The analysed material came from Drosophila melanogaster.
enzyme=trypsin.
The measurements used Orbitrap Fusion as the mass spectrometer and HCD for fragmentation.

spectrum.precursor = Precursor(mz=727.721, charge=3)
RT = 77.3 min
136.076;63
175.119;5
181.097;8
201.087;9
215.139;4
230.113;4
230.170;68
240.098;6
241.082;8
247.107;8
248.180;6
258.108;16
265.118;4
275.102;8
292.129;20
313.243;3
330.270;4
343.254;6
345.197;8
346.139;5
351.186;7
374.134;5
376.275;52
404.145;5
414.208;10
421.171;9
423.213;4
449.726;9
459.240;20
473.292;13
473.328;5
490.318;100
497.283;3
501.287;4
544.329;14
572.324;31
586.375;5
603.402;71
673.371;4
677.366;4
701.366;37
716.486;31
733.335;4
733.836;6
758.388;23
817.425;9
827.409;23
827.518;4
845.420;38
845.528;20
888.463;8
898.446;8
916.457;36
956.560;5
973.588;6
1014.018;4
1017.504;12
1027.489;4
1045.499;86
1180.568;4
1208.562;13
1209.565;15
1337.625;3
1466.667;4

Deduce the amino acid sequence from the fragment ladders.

The precursor, m/z 727.721 with charge state 3+, has neutral mass 2180.141 Da.

From the C-terminus, the y series, with water plus one proton (19.018) as its origin:
y1 376.275: +357.257 = K(+229.16)
y2 490.318: +114.043 = N
y3 603.402: +113.084 = L/I
y4 716.486: +113.084 = L/I
y5 845.528: +129.042 = E
y6 973.588: +128.060 = Q
Delta (MH+ - last y): 1207.56 = a gap, not read here

b series | from N-terminus | start H+ (1.007):
b1 345.197: +344.190 = D with the terminal +229.16
b2 459.240: +114.043 = N
b3 572.324: +113.084 = L/I
b4 701.366: +129.042 = E
b5 758.388: +57.022 = G
b6 845.420: +87.032 = S
b7 916.457: +71.037 = A
b8 1045.499: +129.042 = E
b9 1208.562: +163.063 = Y

The matched sequence, [TMT6plex]-DNIEGSAEYQELLNK[TMT6plex], has a theoretical mass of 2180.137 Da. Caveat: nothing in these steps tells L from I.

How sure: 99%
Annotated peaks:
490.318,y2
1045.499,b8
603.402,y3
230.170,cleaved tag
136.076,Imm-Y
376.275,y1
845.420,b6
701.366,b4
916.457,b7
716.486,y4
572.324,b3
758.388,b5
827.409,b6-H2O
845.528,y5
292.129,int YQ
459.240,b2
258.108,int QE
1209.565,b9 M+1
544.329,a3
1208.562,b9
473.292,y2-NH3
1017.504,a8
421.171,int EYQ
201.087,int AE
817.425,a6
888.463,a7
898.446,b7-H2O
345.197,b1
240.098,int QE-H2O
973.588,y6
586.375,y3-NH3
956.560,y6-NH3
1180.568,a9
827.518,y5-H2O
673.371,a4
1027.489,b8-H2O
230.113,int QE-CO